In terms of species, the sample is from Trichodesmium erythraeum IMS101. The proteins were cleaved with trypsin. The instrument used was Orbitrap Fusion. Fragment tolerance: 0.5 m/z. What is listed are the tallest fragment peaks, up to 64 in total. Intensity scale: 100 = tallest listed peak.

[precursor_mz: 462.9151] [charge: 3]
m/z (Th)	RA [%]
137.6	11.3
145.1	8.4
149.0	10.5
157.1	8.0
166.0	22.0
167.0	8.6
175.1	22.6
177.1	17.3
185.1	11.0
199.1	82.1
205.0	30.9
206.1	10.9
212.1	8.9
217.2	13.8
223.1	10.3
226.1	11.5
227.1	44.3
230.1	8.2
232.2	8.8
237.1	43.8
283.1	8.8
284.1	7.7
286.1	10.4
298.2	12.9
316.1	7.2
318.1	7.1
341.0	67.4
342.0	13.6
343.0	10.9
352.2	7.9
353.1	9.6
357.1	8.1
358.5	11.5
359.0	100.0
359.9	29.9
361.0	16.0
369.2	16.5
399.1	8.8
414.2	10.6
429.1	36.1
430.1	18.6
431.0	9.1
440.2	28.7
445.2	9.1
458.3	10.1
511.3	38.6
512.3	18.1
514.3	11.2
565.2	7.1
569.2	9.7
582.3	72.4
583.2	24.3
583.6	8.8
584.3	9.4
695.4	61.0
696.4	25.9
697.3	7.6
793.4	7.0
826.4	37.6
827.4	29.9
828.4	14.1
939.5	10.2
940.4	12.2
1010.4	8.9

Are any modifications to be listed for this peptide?
The answer is no.

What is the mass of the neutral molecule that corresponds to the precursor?
The neutral mass is 1385.723 Da, from (m/z − 1.00728) × 3.

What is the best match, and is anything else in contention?
FGATALMLAAAHGR (0.99)

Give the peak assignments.
y1-H2O+ at 157.1, y1+ at 175.1, a2+ at 177.1, y3++ at 185.1, b2+ at 205.0, y2+ at 232.2, y3-NH3+ at 352.2, y3+ at 369.2, y8++ or y13+++ at 414.2, y4+ at 440.2, y5+ at 511.3, y6-NH3+ at 565.2, b12-H2O++ at 569.2, y6+ at 582.3, y6+ M+1 at 583.2, y7+ at 695.4, y7+ M+1 at 696.4, y8+ at 826.4, y9+ at 939.5, y10+ at 1010.4

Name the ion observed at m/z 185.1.
It is y3++ at m/z 185.1: the last 3 residues (HGR), charge 2+.